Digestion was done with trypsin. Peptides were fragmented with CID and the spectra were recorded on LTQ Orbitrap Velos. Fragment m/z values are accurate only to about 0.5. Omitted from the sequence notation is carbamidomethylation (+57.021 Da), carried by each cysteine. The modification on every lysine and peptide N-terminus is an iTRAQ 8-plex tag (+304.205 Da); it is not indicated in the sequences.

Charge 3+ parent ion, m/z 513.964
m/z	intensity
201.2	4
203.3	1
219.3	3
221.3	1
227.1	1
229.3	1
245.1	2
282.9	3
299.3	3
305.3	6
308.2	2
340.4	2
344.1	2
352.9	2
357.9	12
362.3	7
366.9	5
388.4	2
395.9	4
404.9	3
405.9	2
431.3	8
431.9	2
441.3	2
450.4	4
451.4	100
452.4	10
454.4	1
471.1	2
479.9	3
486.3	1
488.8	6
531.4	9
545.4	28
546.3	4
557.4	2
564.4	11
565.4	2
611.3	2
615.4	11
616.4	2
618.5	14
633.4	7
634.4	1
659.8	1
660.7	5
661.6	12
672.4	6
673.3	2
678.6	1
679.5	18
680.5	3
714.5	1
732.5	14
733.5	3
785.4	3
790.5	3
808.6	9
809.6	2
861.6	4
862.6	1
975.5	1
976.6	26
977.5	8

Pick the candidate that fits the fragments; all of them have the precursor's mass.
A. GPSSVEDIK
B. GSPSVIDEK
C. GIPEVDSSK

Answer: A
Totals of matched b and y ions: 14 for A, 8 for B and 2 for C.

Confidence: confident
Explained peaks: 282.9 = y2(2+); 357.9 = b5-H2O(2+); 362.3 = b1; 366.9 = b5(2+); 395.9 = y4-H2O(2+); 404.9 = y4(2+); 431.3 = b6(2+) or a2; 451.4 = y1; 452.4 = y1 13C; 479.9 = b7-H2O(2+); 545.4 = b8(2+); 564.4 = y2; 565.4 = y2 13C; 615.4 = b4-H2O; 616.4 = b4-H2O 13C; 633.4 = b4; 634.4 = b4 13C; 661.6 = y3-H2O; 679.5 = y3; 680.5 = y3 13C; 732.5 = b5; 733.5 = b5 13C; 790.5 = y4-H2O; 808.6 = y4; 809.6 = y4 13C; 861.6 = b6; 862.6 = b6 13C; 976.6 = b7; 977.5 = b7 13C